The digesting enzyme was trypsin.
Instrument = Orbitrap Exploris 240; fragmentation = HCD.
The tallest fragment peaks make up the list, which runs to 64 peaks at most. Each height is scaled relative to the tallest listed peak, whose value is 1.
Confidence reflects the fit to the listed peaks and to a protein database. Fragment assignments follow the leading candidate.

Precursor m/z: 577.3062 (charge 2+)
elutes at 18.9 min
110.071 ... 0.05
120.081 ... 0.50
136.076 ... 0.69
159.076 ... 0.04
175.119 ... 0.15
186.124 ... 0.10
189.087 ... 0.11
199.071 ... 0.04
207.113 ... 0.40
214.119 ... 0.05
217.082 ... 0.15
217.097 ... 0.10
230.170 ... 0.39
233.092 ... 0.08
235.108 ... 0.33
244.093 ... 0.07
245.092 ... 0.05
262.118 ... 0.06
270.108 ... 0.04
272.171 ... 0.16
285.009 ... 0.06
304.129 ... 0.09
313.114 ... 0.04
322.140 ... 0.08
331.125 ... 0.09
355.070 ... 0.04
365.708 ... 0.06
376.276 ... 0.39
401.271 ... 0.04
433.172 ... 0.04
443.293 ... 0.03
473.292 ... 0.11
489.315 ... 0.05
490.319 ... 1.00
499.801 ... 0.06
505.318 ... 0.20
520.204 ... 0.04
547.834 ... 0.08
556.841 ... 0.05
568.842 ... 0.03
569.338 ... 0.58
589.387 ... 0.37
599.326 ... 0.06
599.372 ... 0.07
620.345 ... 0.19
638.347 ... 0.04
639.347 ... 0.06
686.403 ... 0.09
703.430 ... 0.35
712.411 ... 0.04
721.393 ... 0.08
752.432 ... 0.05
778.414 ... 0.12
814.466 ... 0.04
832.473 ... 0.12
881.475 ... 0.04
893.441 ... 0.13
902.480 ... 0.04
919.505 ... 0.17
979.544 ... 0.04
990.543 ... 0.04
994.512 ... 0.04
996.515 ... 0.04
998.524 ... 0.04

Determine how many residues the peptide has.
Peptide length = 8 residues.

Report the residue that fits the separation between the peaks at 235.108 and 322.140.
The spacing of 87.032 matches serine (S), whose residue mass is 87.032.

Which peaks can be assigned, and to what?
376.276: y1; 490.319: y2; 589.387: y3; 703.430: y4; 832.473: y5; 919.505: y6; 990.543: y7; 235.108: b2; 322.140: b3; 473.292: y2-NH3; 686.403: y4-NH3; 814.466: y5-H2O; 902.480: y6-NH3; 217.097: b2-H2O; 304.129: b3-H2O; 433.172: b4-H2O; 207.113: a2; 159.076: internal AS; 186.124: internal NV-CO; 189.087: internal SE-CO; 199.071: internal SE-H2O; 214.119: internal NV; 217.082: internal SE; 244.093: internal EN; 313.114: internal SEN-H2O; 331.125: internal SEN; 136.076: Y immonium; 230.170: intact tag

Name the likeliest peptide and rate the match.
{"YASENVNK(tmt)": "very high"}

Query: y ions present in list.
y1, y2, y3, y4, y5, y6 and y7.